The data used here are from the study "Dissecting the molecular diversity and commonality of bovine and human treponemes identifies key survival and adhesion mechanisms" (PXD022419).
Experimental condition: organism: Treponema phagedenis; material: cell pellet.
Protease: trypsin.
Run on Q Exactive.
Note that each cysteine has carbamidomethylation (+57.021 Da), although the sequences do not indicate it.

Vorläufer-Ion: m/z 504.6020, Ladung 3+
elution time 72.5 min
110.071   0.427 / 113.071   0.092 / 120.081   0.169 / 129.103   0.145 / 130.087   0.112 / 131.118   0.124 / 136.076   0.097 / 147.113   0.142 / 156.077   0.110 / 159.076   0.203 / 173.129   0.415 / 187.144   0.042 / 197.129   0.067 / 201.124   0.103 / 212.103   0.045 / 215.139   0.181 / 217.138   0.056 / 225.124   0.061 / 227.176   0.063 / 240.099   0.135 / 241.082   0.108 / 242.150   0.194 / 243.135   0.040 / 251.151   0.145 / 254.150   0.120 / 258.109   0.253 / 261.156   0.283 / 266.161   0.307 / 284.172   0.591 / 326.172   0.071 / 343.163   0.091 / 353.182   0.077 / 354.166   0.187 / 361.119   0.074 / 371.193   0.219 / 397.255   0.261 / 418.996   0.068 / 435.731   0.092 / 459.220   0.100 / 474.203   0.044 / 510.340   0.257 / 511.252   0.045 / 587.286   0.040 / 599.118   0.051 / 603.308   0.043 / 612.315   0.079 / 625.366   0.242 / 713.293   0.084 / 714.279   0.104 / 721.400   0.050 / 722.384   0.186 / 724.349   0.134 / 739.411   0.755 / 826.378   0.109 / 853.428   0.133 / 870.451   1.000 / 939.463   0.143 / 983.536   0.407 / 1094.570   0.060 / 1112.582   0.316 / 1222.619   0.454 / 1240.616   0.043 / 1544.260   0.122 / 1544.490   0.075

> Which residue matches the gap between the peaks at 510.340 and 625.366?
The distance between the peaks is 115.026, which fits the residue mass of aspartate (D), 115.027.

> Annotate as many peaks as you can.
110.071 -> H immonium, 129.103 -> y1-H2O, 130.087 -> y1-NH3, 147.113 -> y1, 159.076 -> b2, 173.129 -> int(SI-CO), 201.124 -> int(SI), 215.139 -> int(EI-CO), 225.124 -> int(EI-H2O), 227.176 -> int(LL), 240.099 -> int(QE-H2O), 242.150 -> int(IQ), 243.135 -> int(EI), 251.151 -> int(LH), 254.150 -> b3-H2O, 258.109 -> int(QE), 266.161 -> y2-H2O, 284.172 -> y2, 343.163 -> int(NDL), 353.182 -> int(IQE-H2O), 361.119 -> int(MND), 371.193 -> int(IQE), 397.255 -> y3, 435.731 -> y7 2+, 474.203 -> int(IMND), 510.340 -> y4, 511.252 -> b5-H2O, 612.315 -> y10-NH3 2+, 625.366 -> y5, 721.400 -> y6-H2O, 722.384 -> y6-NH3, 739.411 -> y6, 853.428 -> y7-NH3, 870.451 -> y7, 983.536 -> y8, 1094.570 -> y9-H2O, 1112.582 -> y9, 1222.619 -> y10-H2O

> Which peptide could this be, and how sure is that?
* ASIQEIMNDLLHK, probability 0.99

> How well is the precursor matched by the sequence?
That is an error of +1.9 ppm, since the calculated m/z is 504.6011.

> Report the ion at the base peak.
That peak, m/z 870.451, is y7: the last 7 residues (MNDLLHK), charge 1+.

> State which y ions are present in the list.
y1, y2, y3, y4, y5, y6, y7, y8 and y9.